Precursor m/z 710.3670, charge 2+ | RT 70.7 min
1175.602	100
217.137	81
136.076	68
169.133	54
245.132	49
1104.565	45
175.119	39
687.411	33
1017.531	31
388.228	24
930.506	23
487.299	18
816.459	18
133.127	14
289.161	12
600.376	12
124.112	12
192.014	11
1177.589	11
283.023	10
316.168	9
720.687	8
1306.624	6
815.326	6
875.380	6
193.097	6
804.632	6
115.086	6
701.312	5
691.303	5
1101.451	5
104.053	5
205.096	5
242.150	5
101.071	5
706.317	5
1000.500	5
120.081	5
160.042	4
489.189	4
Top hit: IMASSNESLVVNR
Estimated confidence: 99%
Theoretical neutral mass: 1418.7188 Da
Precursor error: +0.5 ppm
Bonds covered: 12 of 12
From protein: Lamina-associated polypeptide 2, isoforms beta/gamma (TMPO, P42167)
Measured neutral mass: 1418.719 Da
Order not shown by the fragments: none
Ion assignments:
- 104.053: immonium M
- 175.119: y1
- 217.137: a2
- 245.132: b2
- 289.161: y2
- 316.168: b3
- 388.228: y3
- 487.299: y4
- 600.376: y5
- 687.411: y6
- 816.459: y7
- 930.506: y8
- 1000.500: y9-NH3
- 1017.531: y9
- 1104.565: y10
- 1175.602: y11
- 1306.624: y12

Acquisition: The sample was obtained from Homo sapiens. Spectra were acquired by HCD fragmentation.